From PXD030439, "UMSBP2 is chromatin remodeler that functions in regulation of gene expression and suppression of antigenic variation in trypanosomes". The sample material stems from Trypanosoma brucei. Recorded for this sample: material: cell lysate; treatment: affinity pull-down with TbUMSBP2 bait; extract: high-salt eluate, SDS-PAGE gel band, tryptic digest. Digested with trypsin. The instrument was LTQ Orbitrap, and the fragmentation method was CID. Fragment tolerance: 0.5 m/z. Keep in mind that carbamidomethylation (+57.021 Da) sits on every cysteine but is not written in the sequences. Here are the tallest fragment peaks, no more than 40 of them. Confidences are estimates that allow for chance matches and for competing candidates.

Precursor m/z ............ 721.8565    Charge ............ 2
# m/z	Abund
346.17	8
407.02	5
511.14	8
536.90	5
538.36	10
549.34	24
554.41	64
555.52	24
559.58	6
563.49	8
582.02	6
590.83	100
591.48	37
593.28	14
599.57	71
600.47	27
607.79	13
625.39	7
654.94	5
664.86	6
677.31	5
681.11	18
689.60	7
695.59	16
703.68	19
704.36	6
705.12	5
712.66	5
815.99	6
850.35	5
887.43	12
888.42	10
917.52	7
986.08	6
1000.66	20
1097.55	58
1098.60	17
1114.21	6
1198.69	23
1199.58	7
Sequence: IMTPLFFEDSSR (prob. 99%)
PTMs: none; Chemical formula: C65H99N15O20S; Precursor mass error: +5.1 ppm; Bond coverage: 5 of 11; Measured neutral mass: 1441.698 Da
Annotation: 346.17 (b_3+), 538.36 (b_5-H2O+), 549.34 (y_9++), 590.83 (y_10-H2O++), 593.28 (y_5+), 599.57 (y_10++), 850.35 (b_7+), 887.43 (y_7+), 1000.66 (y_8+), 1097.55 (y_9+), 1098.60 (y_9+ isotope), 1198.69 (y_10+), 1199.58 (y_10+ isotope)